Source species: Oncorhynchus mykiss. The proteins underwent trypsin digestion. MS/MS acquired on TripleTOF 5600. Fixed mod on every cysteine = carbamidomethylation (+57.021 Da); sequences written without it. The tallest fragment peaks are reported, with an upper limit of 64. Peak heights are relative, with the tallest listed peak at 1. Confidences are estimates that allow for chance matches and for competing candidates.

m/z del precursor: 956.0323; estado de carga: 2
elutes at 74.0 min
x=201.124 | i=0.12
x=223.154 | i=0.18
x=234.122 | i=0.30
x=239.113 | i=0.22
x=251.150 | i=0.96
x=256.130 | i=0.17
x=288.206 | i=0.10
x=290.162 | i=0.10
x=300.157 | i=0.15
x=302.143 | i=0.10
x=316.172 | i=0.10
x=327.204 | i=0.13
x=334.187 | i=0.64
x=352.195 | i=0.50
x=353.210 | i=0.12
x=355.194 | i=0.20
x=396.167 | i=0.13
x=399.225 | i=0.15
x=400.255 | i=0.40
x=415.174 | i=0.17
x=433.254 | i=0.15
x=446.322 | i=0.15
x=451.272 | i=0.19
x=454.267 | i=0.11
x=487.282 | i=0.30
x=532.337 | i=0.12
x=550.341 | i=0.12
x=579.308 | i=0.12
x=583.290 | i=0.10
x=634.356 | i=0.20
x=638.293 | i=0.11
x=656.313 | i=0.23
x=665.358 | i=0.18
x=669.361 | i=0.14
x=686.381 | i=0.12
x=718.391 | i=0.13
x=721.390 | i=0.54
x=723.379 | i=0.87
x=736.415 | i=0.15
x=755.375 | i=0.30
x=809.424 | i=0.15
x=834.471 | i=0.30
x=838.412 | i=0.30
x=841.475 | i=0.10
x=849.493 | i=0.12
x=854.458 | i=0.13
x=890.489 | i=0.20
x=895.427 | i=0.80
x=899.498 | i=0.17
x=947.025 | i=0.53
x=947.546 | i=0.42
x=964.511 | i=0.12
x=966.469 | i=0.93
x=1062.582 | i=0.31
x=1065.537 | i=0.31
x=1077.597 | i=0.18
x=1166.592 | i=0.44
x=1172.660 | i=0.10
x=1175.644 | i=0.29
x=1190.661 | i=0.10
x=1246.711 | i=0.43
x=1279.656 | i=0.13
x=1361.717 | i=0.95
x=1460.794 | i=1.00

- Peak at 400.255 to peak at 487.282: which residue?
  Subtraction gives 87.027, which matches the residue mass of serine (S) (87.032).

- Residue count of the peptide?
  It contains 18 residues.

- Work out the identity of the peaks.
  400.255 = y4, 487.282 = y5 +S, 634.356 = y6 +F, 721.390 = y7 +S, 834.471 = y8 +L, 947.546 = y9 +I, 1062.582 = y10 +D, 1175.644 = y11 +L, 1246.711 = y12 +A, 1361.717 = y13 +D, 1460.794 = y14 +V, 899.498 = y17^2 +HTV, 251.150 = b2 +LH, 352.195 = b3 +T, 451.272 = b4 +V, 550.341 = b5 +V, 665.358 = b6 +D, 849.493 = b8 +AL, 964.511 = b9 +D, 1077.597 = b10 +I, 1190.661 = b11 +L, 890.489 = y17-H2O^2, 334.187 = b3-H2O, 433.254 = b4-H2O, 718.391 = b7-H2O, 1172.660 = b11-H2O, 223.154 = a2, 947.025 = prec-H2O^2, 201.124 = int TV, 239.113 = int HT, 300.157 = int DAL, 399.225 = int VDAL

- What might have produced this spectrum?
  LHTVVDALDILSFSGPVK
Probability: 99%
Next best: none close

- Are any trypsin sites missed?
  No missed sites.

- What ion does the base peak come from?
  At m/z 1460.794: y14, corresponding to the last 14 residues (VDALDILSFSGPVK), charge 1+.

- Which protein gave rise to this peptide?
  Beta-galactosidase (glb1, A0A8C7PWB0), residues 377 to 394; number of other genes with the same peptide: 1.

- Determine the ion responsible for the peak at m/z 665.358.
  Ion: b6. m/z: 665.358. Corresponds to the first 6 residues (LHTVVD), charge 1+.